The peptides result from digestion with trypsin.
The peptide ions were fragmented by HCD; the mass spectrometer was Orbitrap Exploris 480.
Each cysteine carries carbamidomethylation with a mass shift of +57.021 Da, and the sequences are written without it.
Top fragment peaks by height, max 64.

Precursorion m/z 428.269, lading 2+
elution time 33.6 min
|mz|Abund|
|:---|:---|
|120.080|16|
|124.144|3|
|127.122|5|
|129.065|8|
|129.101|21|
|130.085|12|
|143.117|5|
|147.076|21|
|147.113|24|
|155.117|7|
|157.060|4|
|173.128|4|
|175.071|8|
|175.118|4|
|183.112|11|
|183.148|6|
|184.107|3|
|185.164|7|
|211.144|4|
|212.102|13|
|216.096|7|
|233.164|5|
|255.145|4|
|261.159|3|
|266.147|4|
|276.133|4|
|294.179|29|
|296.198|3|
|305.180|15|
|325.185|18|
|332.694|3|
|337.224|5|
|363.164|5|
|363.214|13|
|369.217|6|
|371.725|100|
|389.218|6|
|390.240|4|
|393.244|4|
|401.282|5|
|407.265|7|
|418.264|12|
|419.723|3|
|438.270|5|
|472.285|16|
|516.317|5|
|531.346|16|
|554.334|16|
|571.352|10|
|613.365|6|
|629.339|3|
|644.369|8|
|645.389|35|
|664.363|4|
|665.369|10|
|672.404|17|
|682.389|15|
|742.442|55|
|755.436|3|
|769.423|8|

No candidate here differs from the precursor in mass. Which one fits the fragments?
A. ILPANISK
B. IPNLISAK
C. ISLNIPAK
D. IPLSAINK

Answer: B
b and y ions that find a matching peak: 3 for A, 10 for B, 3 for C and 6 for D.

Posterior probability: 99%
Labelled peaks:
- y(1), 147.113
- y(3), 305.180
- y(4), 418.264
- y(5), 531.346
- y(6), 645.389
- y(7), 742.442
- y(7) 2+, 371.725
- b(2), 211.144
- b(3), 325.185
- b(4), 438.270
- y(1)-H2O, 129.101
- y(1)-NH3, 130.085
- y(7)-NH3 2+, 363.214
- a(2), 183.148
- internal PN-CO, 184.107
- internal PN, 212.102